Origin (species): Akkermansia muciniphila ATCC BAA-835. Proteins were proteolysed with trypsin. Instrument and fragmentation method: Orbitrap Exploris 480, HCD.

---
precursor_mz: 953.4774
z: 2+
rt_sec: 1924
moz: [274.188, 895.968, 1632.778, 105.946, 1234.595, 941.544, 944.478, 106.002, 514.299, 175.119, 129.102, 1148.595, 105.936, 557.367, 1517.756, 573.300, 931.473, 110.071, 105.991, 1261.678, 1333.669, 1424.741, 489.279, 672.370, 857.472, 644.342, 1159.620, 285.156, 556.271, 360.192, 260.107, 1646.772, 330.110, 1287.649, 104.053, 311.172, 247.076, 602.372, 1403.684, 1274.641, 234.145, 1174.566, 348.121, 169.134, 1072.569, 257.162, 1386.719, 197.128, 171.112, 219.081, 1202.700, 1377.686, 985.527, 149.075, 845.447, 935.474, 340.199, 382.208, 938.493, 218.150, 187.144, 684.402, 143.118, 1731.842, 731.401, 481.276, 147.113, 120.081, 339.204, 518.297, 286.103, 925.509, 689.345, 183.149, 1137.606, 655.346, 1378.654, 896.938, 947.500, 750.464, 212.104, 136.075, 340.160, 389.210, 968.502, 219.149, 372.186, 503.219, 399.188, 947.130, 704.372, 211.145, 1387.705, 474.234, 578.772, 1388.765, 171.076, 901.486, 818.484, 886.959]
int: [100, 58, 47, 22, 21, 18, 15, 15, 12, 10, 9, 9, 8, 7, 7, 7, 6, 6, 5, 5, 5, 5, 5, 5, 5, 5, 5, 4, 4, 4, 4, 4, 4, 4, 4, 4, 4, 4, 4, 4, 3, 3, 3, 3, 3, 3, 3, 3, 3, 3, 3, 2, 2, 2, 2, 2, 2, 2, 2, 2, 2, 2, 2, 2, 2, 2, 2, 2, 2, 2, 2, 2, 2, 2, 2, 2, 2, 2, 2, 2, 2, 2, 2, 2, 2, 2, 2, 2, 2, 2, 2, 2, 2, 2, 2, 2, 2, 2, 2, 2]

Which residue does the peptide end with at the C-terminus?
R, arginine.

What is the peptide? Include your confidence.
* DTSLRVPSGCTGIVMDVR (0.99)

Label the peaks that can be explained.
175.119 [y1], 274.188 [y2], 389.210 [y3], 1234.595 [y12], 1333.669 [y13], 845.447 [y16^2+], 895.968 [y17^2+], 573.300 [b5], 672.370 [b6], 1174.566 [b12], 1287.649 [b13], 1386.719 [b14], 1517.756 [b15], 1632.778 [b16], 1731.842 [b17], 257.162 [y2-NH3], 372.186 [y3-NH3], 886.959 [y17-H2O^2+], 286.103 [b3-H2O], 399.188 [b4-H2O], 556.271 [b5-NH3], 655.346 [b6-NH3], 578.772 [b12-H2O^2+], 944.478 [parent-H2O^2+], 143.118 [internal GI-CO], 169.134 [internal VP-CO], 171.112 [internal GI], 197.128 [internal VP], 219.081 [internal MD-CO], 247.076 [internal MD], 104.053 [M immonium]

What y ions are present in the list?
y1, y2, y3, y12, y13, y16 and y17.

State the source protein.
DNA-directed RNA polymerase subunit beta (rpoB, B2UQY2), residues 863 to 880.